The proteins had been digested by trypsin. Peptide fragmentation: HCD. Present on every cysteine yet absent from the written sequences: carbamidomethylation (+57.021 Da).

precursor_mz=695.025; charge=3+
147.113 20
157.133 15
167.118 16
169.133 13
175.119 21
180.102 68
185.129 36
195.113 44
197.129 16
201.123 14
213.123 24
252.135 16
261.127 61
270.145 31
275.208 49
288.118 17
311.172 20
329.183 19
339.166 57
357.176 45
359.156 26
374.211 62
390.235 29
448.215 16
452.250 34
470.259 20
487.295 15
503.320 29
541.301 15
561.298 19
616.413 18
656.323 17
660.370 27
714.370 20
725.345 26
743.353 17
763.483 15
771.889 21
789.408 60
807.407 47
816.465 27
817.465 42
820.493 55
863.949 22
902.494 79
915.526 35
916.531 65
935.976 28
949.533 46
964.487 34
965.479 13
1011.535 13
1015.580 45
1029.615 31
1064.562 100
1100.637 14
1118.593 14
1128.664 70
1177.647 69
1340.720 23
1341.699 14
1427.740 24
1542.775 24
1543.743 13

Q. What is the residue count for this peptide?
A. Peptide length = 19 residues.

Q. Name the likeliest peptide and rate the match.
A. [Acetyl]-LGGSLADSYLDEGFLLDKK (prob. 85%); alternatively another sequence or form (prob. 15%)

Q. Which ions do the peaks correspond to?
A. 147.113 (y1), 185.129 (a2), 195.113 (b2-H2O), 201.123 (int. SL), 213.123 (b2), 252.135 (b3-H2O), 270.145 (b3), 275.208 (y2), 329.183 (a4), 339.166 (b4-H2O), 357.176 (b4), 390.235 (y3), 452.250 (b5-H2O), 470.259 (b5), 503.320 (y4), 541.301 (b6), 656.323 (b7), 714.370 (y12++), 725.345 (b8-H2O), 743.353 (b8), 771.889 (y13++), 807.407 (y14++), 820.493 (y7), 863.949 (y15++), 935.976 (y17++), 949.533 (y8), 964.487 (y18++), 1064.562 (y9), 1177.647 (y10), 1340.720 (y11), 1427.740 (y12), 1542.775 (y13)

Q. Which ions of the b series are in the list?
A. b2, b3, b4, b5, b6, b7 and b8.

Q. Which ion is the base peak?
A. mz=1064.562; ion=y9; description=the last 9 residues (DEGFLLDKK), charge 1+